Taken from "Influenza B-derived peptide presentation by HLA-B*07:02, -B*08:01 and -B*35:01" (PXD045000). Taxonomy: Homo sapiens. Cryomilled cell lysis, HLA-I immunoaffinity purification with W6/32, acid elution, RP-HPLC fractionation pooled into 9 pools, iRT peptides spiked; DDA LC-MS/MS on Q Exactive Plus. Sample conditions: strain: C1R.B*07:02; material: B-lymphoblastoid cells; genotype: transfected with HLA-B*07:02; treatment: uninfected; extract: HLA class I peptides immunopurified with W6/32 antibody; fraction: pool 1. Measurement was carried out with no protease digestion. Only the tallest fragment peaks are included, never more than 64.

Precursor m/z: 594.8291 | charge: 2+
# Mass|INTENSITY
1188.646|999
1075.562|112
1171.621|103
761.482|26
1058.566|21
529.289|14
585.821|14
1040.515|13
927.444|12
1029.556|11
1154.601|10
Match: NPSERRFGIL, 60%; or none of these, 40%
Neutral mass: 1187.644 Da
Assigned peaks: 529.29 -> b9(2+); 585.82 -> precursor-H2O(2+); 761.48 -> y6; 927.44 -> b8-NH3; 1040.52 -> b9-NH3; 1188.65 -> precursor